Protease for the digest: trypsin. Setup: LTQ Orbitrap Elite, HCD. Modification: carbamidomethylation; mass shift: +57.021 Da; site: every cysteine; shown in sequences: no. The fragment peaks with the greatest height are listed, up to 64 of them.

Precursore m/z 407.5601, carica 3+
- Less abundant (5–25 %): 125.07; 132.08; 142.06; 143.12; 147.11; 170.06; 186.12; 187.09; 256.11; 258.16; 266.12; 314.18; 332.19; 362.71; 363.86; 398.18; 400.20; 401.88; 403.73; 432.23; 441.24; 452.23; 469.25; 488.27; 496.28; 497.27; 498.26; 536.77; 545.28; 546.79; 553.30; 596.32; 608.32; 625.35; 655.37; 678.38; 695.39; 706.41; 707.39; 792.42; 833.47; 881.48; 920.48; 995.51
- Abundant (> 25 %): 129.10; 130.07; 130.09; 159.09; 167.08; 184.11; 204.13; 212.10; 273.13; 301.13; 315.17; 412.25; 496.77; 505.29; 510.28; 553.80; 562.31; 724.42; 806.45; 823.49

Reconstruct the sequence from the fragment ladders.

The precursor at m/z 407.5601 with charge 3+ has a neutral mass of 1219.658 Da.

Stepping through the y ions from the C-terminus, beginning from water plus a proton (19.018):
y1 147.11: +128.09 = K
y2 204.13: +57.02 = G
y3 332.19: +128.06 = Q
y4 469.25: +137.06 = H
y5 625.35: +156.10 = R
y6 724.42: +99.07 = V
y7 823.49: +99.07 = V
What remains between the final y ion and the whole peptide (MH+)? 397.18 = a gap, not read here

In the b series, reading runs from the N-terminus and begins at a proton (1.007):
b2 212.10: +211.09 = a gap consistent with N + P
b3 398.18: +186.08 = W
b5 596.32: +198.14 = maybe V + V

From these steps alone: {211.09}WVVRHQGK.

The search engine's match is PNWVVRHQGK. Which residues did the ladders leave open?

The gap of 211.09 is PN, calculated 211.096.
Peptide mass: 1219.657 Da (calculated).

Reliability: 99%
Marked peaks:
147.11 → y1
204.13 → y2
332.19 → y3
469.25 → y4
625.35 → y5
724.42 → y6
362.71 → y6^2
823.49 → y7
412.25 → y7^2
505.29 → y8^2
562.31 → y9^2
212.10 → b2
398.18 → b3
596.32 → b5
129.10 → y1-18
130.09 → y1-17
186.12 → y2-18
314.18 → y3-18
315.17 → y3-17
608.32 → y5-17
707.39 → y6-17
496.77 → y8-17^2
553.80 → y9-17^2
184.11 → a2
401.88 → parent-17^3
266.12 → HQ internal
273.13 → NW-28 internal
301.13 → NW internal
400.20 → NWV internal
159.09 → imm(W)